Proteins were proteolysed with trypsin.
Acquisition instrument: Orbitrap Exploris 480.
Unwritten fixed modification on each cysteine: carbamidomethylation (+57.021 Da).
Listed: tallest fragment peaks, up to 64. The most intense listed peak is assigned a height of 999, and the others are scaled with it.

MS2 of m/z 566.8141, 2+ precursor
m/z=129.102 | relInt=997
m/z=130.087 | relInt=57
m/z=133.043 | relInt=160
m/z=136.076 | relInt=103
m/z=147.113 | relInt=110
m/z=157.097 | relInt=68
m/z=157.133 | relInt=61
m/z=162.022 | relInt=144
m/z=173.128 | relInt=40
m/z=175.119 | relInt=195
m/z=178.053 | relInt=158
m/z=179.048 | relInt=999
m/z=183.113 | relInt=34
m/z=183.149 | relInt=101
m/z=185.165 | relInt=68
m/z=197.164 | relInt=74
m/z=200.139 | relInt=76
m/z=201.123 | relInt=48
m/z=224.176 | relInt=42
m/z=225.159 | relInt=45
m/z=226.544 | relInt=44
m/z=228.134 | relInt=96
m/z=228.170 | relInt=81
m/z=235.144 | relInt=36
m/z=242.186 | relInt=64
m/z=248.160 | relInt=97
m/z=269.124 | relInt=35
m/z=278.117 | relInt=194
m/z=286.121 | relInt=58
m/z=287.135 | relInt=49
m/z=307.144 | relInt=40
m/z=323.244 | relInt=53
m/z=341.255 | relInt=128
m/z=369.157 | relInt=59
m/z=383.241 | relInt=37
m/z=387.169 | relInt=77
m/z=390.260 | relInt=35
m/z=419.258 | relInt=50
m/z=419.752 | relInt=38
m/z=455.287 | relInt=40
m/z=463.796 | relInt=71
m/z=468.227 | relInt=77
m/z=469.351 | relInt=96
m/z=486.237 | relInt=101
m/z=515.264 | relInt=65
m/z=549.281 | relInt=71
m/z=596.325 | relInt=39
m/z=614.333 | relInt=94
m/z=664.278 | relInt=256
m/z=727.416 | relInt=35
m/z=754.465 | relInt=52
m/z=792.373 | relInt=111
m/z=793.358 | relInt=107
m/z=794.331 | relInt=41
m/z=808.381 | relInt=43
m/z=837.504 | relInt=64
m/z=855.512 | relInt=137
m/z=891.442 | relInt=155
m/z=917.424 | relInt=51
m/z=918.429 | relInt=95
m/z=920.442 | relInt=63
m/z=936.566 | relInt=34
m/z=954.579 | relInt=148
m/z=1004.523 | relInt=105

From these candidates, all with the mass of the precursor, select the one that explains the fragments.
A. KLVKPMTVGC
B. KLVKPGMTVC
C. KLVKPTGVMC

Option B. Matched fragment ions of the b and y series: 9 for A, 12 for B and 9 for C.

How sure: very high, 99%
Labelled peaks: 179.048 is y1+, 664.278 is y6+, 278.117 is y2+, 133.043 is C(cam) immonium, 891.442 is y8+, 954.579 is b9+, 855.512 is b8+, 341.255 is b3+, 792.373 is y7+, 1004.523 is y9+, 486.237 is internal PGMTV, 469.351 is b4+, 387.169 is internal PGMT, 242.186 is b2+, 837.504 is b8-H2O+, 286.121 is internal PGM, 323.244 is b3-H2O+, 754.465 is b7+, 419.258 is b8-H2O++, 225.159 is b2-NH3+, 224.176 is b2-H2O+, 936.566 is b9-H2O+